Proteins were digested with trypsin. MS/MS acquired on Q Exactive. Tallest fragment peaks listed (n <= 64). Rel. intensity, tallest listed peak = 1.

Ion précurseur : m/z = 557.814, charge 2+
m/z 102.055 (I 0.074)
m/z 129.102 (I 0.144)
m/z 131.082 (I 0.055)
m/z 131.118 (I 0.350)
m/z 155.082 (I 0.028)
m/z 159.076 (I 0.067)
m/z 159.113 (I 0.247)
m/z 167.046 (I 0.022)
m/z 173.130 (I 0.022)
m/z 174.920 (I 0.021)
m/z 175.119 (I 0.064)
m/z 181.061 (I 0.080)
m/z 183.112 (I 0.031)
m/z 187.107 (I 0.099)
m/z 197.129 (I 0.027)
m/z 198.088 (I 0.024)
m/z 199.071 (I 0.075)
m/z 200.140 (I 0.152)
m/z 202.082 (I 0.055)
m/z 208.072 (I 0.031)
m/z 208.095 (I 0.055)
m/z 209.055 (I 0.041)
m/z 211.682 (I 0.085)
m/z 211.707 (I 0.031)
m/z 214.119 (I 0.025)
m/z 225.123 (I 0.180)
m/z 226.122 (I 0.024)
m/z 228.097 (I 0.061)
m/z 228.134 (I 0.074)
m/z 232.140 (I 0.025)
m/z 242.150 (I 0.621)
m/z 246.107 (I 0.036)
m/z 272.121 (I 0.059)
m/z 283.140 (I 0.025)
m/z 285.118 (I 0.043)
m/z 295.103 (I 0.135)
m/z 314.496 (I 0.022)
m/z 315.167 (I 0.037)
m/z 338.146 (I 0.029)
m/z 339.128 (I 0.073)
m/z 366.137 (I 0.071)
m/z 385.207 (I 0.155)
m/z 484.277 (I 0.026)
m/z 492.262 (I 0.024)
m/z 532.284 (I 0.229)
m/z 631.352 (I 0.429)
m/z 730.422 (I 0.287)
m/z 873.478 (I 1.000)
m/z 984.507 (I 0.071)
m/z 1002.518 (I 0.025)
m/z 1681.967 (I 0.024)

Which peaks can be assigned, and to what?
y1 +R at 175.119, y2 +G at 232.140, y5 +SNV at 532.284, y6 +V at 631.352, y7 +V at 730.422, y8 +E[Methyl] at 873.478, b2 +IQ at 242.150, b3 +E[Methyl] at 385.207, b4 +V at 484.277, y9-NH3 at 984.507, y9-H2O^2 at 492.262, b2-NH3 at 225.123, int. VS-CO at 159.113, int. VS at 187.107, int. SN at 202.082, int. NV at 214.119

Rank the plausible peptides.
IQE[Methyl]VVSNVGR
Conf.: very likely